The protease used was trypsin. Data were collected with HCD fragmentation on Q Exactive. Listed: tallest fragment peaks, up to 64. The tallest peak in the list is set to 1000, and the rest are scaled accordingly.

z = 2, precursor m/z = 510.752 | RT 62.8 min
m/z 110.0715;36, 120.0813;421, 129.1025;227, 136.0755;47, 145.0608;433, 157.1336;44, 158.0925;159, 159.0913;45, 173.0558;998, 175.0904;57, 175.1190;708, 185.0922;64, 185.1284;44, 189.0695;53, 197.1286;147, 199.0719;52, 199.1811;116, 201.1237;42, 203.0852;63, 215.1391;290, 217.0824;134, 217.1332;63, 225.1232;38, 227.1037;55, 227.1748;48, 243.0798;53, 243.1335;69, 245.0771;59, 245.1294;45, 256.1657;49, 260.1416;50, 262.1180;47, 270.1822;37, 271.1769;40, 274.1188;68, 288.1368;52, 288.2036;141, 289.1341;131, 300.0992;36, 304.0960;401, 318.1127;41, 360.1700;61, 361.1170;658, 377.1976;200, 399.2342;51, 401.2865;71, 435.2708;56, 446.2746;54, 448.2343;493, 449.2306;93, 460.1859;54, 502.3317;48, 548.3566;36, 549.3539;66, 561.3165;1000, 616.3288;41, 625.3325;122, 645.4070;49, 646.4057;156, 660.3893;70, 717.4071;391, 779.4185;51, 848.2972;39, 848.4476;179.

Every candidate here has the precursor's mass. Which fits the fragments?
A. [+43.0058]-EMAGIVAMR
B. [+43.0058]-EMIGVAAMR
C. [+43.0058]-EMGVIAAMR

(C)
Matched b and y ion counts: 6 for A, 7 for B and 11 for C.

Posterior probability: 90%
Annotated peaks: {"145.0608": "a_1", "157.1336": "internal IA-CO", "158.0925": "y_1-NH3", "173.0558": "b_1", "175.0904": "internal AM-CO", "175.1190": "y_1", "185.1284": "internal IA", "189.0695": "internal MG", "203.0852": "internal AM", "256.1657": "internal IAA", "270.1822": "internal GVI", "288.1368": "internal MGV", "289.1341": "y_2-NH3", "304.0960": "b_2", "360.1700": "y_3-NH3", "361.1170": "b_3", "377.1976": "y_3", "448.2343": "y_4", "460.1859": "b_4", "561.3165": "y_5", "660.3893": "y_6", "717.4071": "y_7", "848.4476": "y_8"}